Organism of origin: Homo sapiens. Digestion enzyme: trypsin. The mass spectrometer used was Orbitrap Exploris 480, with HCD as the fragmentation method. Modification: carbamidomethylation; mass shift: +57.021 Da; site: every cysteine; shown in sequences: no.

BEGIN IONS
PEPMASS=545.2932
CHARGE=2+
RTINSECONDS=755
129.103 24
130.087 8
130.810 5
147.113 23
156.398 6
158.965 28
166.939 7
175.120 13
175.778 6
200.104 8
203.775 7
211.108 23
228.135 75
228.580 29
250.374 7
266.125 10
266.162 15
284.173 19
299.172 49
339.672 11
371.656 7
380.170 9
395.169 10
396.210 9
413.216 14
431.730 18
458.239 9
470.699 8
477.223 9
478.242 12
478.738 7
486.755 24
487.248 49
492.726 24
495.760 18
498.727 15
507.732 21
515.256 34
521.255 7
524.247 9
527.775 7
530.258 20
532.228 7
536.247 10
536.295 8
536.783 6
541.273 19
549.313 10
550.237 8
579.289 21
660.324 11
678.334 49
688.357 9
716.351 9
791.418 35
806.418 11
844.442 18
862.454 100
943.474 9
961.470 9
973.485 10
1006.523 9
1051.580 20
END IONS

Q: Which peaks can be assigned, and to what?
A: [(147.113, "y1"), (284.173, "y2"), (413.216, "y3"), (541.273, "y4"), (678.334, "y5"), (339.672, "y5 2+"), (791.418, "y6"), (396.210, "y6 2+"), (862.454, "y7"), (431.730, "y7 2+"), (495.760, "y8 2+"), (228.135, "b2"), (299.172, "b3"), (549.313, "b5"), (806.418, "b7"), (943.474, "b8"), (129.103, "y1-H2O"), (130.087, "y1-NH3"), (266.162, "y2-H2O"), (524.247, "y4-NH3"), (660.324, "y5-H2O"), (844.442, "y7-H2O"), (973.485, "y8-NH3"), (486.755, "y8-H2O 2+"), (487.248, "y8-NH3 2+"), (211.108, "b2-NH3"), (536.295, "p-H2O 2+"), (536.783, "p-NH3 2+"), (200.104, "int QA"), (266.125, "int HQ"), (395.169, "int HQE"), (532.228, "int HQEH")]

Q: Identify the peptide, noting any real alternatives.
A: VQAIHQEHK, probability 0.99

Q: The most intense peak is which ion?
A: The ion at m/z 862.454 is y7, corresponding to the last 7 residues (AIHQEHK), charge 1+.

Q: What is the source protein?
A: Cilium assembly protein DZIP1 (DZIP1, Q86YF9), residues 378 to 386.

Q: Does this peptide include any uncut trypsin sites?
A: Missed cleavages: none.

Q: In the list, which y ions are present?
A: y1, y2, y3, y4, y5, y6, y7 and y8.